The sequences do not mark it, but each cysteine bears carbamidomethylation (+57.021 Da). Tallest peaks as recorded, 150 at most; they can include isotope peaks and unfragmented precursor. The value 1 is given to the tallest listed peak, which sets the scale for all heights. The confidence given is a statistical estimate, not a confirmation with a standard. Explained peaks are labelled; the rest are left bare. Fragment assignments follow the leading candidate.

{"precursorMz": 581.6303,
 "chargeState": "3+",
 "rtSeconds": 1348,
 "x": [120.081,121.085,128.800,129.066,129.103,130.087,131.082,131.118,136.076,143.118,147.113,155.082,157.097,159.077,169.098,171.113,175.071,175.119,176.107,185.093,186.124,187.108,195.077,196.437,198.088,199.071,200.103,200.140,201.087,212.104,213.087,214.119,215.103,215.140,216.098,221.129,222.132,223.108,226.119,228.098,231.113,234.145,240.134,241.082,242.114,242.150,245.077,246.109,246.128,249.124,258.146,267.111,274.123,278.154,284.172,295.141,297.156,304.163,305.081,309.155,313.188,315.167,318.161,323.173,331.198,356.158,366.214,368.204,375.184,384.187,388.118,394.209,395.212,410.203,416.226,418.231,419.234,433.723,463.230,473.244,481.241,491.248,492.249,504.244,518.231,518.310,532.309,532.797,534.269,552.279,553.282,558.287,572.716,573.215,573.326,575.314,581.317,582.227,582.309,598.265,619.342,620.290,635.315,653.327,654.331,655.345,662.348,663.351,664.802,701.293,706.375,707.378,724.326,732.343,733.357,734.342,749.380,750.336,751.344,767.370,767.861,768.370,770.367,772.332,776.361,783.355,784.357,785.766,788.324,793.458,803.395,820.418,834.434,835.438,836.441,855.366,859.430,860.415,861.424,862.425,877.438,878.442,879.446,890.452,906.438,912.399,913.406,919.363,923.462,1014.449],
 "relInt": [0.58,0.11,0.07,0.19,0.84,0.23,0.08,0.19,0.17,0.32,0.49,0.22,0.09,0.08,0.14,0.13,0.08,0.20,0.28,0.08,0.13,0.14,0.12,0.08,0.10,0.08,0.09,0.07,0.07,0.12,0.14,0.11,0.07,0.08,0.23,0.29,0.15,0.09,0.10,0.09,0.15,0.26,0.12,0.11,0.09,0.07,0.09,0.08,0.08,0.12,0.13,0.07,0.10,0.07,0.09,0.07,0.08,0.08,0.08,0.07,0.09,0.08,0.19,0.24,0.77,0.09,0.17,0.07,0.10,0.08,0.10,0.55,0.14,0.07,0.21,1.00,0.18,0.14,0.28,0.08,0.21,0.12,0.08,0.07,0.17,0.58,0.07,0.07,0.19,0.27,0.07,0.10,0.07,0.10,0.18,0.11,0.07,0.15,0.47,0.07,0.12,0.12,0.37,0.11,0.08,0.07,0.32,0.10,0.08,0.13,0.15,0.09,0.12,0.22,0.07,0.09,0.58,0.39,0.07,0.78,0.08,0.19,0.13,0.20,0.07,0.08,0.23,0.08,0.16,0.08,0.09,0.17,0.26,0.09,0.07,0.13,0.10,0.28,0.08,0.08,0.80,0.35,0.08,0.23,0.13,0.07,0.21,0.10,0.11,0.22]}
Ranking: unassigned
Precursor neutral mass: 1741.869 Da

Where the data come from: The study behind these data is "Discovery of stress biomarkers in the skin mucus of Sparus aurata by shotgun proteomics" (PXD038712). Sampled organism(s): Sparus aurata. Recorded for this sample: material: skin mucus; treatment: hypoxia. Enzymatic digestion was performed using trypsin. Instrument used: Q Exactive.